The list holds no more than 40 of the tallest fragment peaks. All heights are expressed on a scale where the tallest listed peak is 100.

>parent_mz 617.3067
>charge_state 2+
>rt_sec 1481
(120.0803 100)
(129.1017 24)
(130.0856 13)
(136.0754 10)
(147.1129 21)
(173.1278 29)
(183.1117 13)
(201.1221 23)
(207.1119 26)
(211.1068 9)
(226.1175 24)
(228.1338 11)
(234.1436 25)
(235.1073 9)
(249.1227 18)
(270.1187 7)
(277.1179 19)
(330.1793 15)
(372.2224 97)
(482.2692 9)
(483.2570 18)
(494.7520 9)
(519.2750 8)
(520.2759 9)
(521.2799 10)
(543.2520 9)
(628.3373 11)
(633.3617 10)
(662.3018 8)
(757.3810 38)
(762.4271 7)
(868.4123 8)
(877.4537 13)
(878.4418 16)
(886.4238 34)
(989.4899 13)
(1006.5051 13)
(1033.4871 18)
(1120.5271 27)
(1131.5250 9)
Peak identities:
| m/z | ion |
|---|---|
| 147.1129 | y1 |
| 372.2224 | y3 |
| 628.3373 | y5 |
| 757.3810 | y6 |
| 886.4238 | y7 |
| 1033.4871 | y8 |
| 1120.5271 | y9 |
| 201.1221 | b2 |
| 129.1017 | y1-H2O |
| 130.0856 | y1-NH3 |
| 482.2692 | y4-H2O |
| 483.2570 | y4-NH3 |
| 868.4123 | y7-H2O |
| 183.1117 | b2-H2O |
| 330.1793 | b3-H2O |
| 173.1278 | a2 |
| 207.1119 | int SF-CO |
| 226.1175 | int QP |
| 235.1073 | int SF |
| 249.1227 | int FE-CO |
| 277.1179 | int FE |
| 120.0803 | immonium F |
Candidate: LSFEEQQPQK (99%)
Modified residues: none
Precursor error: -3.9 ppm
Matched intensity: 75%
From protein: E3 ubiquitin-protein ligase TRIM56 (TRIM56, Q9BRZ2)
Position in protein: 368-377
Observed mass: 1232.599 Da
Stretches of unproven order: P8-Q9

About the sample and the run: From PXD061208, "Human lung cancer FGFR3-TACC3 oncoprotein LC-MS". The sample was obtained from Homo sapiens. The sample: strain: A549; material: cell lysate immunoprecipitate; genotype: FGFR3 overexpression; extract: anti-FLAG immunoprecipitation. Protein cleavage by trypsin. Instrument: Orbitrap Exploris 480, HCD.